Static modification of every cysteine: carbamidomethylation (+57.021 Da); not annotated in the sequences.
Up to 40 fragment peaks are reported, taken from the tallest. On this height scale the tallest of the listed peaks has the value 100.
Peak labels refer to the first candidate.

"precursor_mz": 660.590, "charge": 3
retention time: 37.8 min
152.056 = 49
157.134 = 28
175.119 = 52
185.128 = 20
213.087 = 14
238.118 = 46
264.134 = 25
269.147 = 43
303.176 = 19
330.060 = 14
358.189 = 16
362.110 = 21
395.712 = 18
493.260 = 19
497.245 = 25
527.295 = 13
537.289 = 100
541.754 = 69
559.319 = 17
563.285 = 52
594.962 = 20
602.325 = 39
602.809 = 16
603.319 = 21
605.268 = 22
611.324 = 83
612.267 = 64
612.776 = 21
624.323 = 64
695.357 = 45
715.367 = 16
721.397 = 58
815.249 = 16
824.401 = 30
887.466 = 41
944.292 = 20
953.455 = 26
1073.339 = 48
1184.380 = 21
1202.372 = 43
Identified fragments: 175.119 is y1 +R | 303.176 is y2 +Q | 537.289 is y4 +PH | 269.147 is y4²⁺ | 624.323 is y5 +S | 695.357 is y6 +A | 824.401 is y7 +E | 953.455 is y8 +E | 541.754 is y9²⁺ +E
ID: LSEHS(+79.97)S(+79.97)PEEEASPHQR (uncertain); or LS(+79.97)EHSS(+79.97)PEEEASPHQR (outside chance); or LS(+79.97)EHS(+79.97)SPEEEASPHQR (outside chance)
Positional isomers that this scan does not fully resolve.
Protein match: Protein phosphatase 1 regulatory subunit 1B (PPP1R1B, A0A5F8AVN2)
Residues: 104-119
Observed mass: 1978.748 Da

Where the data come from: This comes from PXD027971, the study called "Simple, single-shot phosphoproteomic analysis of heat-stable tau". Organisms in this study: Macaca mulatta and Rattus norvegicus. Conditions of this sample: material: dorsolateral prefrontal cortex; time: 25.3 years of age; age group: aged; extract: heat-stable fraction, TiO2 phosphopeptide enrichment. Protease used: trypsin. Run on Q Exactive.